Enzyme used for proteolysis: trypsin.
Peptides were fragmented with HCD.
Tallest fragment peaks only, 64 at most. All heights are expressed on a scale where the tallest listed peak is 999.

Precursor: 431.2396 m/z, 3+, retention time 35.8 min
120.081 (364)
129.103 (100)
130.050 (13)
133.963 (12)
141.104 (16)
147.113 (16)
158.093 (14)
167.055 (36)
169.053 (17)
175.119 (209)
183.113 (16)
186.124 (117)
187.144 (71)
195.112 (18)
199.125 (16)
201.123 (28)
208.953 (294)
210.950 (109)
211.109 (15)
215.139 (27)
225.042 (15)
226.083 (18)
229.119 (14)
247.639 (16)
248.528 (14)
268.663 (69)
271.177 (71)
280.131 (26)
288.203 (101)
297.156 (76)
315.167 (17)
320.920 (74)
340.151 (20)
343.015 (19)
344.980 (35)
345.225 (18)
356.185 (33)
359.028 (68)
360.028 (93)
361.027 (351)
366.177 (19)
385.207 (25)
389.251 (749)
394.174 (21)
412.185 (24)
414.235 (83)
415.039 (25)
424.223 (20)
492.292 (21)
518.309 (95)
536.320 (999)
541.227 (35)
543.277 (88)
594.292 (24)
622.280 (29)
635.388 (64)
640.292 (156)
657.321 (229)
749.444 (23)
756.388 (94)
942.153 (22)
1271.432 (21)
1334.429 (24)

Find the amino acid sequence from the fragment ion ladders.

Taking the precursor at m/z 431.2396 with its charge of 3+, we get a neutral mass of 1290.697 Da.

y ions read from the C-terminal end; the starting point is water plus a proton (19.018):
y1 175.119: +156.101 = R
y2 288.203: +113.084 = L/I
y3 389.251: +101.048 = T
y4 536.320: +147.069 = F
y5 635.388: +99.068 = V
Step from the final y ion to the whole peptide (MH+): 656.32 = a stretch of undetermined residues

The b ladder begins at 1.007 (a proton) and is read from the N-terminus:
b2 186.124: +185.117 = a gap that could be G + K
b3 315.167: +129.043 = E
b4 414.235: +99.068 = V
b5 543.277: +129.042 = E
b6 657.321: +114.044 = N
b7 756.388: +99.067 = V

These singly charged ions give only part of the sequence: [185.117 Da]EVENVFTLR. L is written for L/I.

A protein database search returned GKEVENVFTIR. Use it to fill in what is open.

GK accounts for the 185.117 gap (calc. 185.116).
The peptide's calculated mass is 1290.693 Da.

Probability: 0.99
Peak identities: 120.081 [imm(F)], 158.093 [y1-NH3], 175.119 [y1], 186.124 [b2], 187.144 [int TI-CO], 201.123 [int EV-CO], 211.109 [int EV-H2O], 215.139 [int TI], 229.119 [int EV], 268.663 [y4++], 271.177 [y2-NH3], 288.203 [y2], 297.156 [b3-H2O], 315.167 [b3], 389.251 [y3], 414.235 [b4], 518.309 [y4-H2O], 536.320 [y4], 543.277 [b5], 635.388 [y5], 640.292 [b6-NH3], 657.321 [b6], 756.388 [b7]